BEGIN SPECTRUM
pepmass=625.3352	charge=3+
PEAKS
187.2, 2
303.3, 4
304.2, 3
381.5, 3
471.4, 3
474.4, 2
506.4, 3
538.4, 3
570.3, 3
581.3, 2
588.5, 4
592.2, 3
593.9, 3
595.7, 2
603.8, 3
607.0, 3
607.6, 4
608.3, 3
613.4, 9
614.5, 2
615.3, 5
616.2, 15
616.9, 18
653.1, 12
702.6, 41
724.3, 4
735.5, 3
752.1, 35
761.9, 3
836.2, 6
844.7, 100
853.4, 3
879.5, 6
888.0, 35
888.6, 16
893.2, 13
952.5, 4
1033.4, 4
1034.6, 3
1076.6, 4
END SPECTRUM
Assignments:
- y2, 303.3
- y8²⁺, 474.4
- y10²⁺, 588.5
- y11²⁺, 653.1
- y12²⁺, 702.6
- y13²⁺, 752.1
- y15²⁺, 844.7
- y16²⁺, 888.0
- b2, 187.2
- b5, 471.4
- b6, 570.3
- b12²⁺, 616.2
- b12-H2O²⁺, 607.0
Best hit: VSGQVVEIDSSEIIDRK 0.99
Modified residues: none
Precursor error: +2.4 ppm
Share of listed intensity explained: 67%
Cleavages seen: 9 of 16
Observed mass: 1872.984 Da
Residues the ladder does not order: G3-Q4, I8-D9, S10-E12, I13-D15, R16-K17

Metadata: Species in the dataset: Bathymodiolus thermophilus and Bathymodiolus azoricus. Sample details: material: gill tissue. Digestion of the proteins employed trypsin. Low-resolution MS/MS; allow 0.5 m/z on fragment masses.